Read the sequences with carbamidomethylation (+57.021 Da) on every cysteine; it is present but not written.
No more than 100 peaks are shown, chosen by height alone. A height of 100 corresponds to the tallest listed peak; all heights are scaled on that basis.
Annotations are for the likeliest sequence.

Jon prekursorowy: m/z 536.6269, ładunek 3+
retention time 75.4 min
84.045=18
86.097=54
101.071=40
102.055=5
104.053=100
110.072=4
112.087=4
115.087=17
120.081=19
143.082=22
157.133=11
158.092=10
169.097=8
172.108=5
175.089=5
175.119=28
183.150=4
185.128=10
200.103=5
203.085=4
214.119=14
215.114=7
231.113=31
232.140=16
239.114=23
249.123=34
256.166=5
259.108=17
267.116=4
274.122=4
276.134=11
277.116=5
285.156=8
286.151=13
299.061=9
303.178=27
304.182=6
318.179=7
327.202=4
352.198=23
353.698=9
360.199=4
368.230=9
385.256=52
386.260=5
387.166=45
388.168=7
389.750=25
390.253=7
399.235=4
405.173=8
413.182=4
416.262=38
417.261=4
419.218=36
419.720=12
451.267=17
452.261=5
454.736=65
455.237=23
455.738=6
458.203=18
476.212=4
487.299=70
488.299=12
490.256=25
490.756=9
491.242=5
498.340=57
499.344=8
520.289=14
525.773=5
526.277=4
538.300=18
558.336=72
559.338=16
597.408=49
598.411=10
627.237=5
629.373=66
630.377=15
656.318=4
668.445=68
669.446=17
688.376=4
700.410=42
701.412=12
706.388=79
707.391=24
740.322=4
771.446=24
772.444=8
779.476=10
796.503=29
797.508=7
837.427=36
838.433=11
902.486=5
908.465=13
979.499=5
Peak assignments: 175.12 y1 | 232.14 y2 | 303.18 y3 | 416.26 y4 | 487.30 y5 | 558.34 y6 | 629.37 y7 | 700.41 y8 | 771.45 y9 | 902.49 y10 | 239.11 b2 | 352.20 b3 | 451.27 b4 | 538.30 b5 | 318.18 b6 2+ | 706.39 b7 | 353.70 b7 2+ | 837.43 b8 | 419.22 b8 2+ | 908.47 b9 | 454.74 b9 2+ | 979.50 b10 | 490.26 b10 2+ | 525.77 b11 2+ | 158.09 y1-NH3 | 215.11 y2-NH3 | 286.15 y3-NH3 | 399.24 y4-NH3 | 520.29 b5-H2O | 688.38 b7-H2O | 115.09 AA-CO internal | 143.08 AA internal | 157.13 AI-CO internal | 169.10 PA internal | 175.09 AM-CO internal | 185.13 AI internal | 203.09 AM internal | 214.12 AAA internal | 256.17 AAI internal | 274.12 AMA internal | 285.16 AAAA internal | 327.20 AAAI internal | 86.10 imm. L/I | 104.05 imm. M | 110.07 imm. H | 112.09 imm. R-NH3 | 304.18 y3 isotope | 417.26 y4 isotope | 419.72 b8 2+ isotope | 455.24 b9 2+ isotope | 455.74 b9 2+ 2nd isotope | 488.30 y5 isotope | 490.76 b10 2+ isotope | 526.28 b11 2+ isotope | 559.34 y6 isotope | 630.38 y7 isotope | 701.41 y8 isotope | 707.39 b7 isotope | 772.44 y9 isotope | 838.43 b8 isotope
Peptide matches:
- THLVSPAMAAAAAIAGR: 0.99
Modifications: none; Theoretical neutral mass: 1606.8613 Da; Mass error: -1.5 ppm; Share of listed intensity explained: 65%; Backbone bonds with an ion: 15 of 16; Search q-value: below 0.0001; Protein: 3-isopropylmalate dehydratase large subunit (leuC, A0A9W6LR66); Residues whose order the peaks leave open: T1-H2

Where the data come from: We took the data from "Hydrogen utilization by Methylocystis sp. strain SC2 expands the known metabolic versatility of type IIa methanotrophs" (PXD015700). Species sampled: Methylocystis hydrogenophila. The protease used was trypsin. The measurements were made on Q Exactive.